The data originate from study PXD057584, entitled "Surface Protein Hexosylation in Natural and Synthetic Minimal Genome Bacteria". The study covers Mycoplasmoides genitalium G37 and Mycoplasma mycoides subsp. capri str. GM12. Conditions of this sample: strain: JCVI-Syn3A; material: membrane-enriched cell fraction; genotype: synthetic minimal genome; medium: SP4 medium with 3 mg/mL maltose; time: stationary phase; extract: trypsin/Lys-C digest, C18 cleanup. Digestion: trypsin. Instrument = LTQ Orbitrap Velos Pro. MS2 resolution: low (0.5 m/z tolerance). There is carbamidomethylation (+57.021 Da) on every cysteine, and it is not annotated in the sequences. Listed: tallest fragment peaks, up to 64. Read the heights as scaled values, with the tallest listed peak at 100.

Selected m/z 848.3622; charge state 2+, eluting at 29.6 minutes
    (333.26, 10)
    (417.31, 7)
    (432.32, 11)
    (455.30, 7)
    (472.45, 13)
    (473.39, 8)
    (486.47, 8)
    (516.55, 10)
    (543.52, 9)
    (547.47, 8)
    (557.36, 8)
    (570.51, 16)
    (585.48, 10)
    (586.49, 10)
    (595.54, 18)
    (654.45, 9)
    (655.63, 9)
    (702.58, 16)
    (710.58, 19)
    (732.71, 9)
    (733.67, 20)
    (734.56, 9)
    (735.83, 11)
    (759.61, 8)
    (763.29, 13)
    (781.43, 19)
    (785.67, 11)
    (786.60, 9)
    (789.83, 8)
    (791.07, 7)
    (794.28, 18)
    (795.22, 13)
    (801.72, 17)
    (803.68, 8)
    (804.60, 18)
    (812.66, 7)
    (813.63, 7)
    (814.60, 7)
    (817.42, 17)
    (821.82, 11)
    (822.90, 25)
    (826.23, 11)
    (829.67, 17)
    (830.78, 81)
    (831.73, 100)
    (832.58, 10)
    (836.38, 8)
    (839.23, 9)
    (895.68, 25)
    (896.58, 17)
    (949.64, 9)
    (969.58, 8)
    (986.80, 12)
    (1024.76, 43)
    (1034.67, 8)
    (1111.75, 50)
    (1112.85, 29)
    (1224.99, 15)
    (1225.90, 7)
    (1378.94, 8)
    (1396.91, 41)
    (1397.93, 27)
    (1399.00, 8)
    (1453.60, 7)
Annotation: none made
Potential peptides: not identified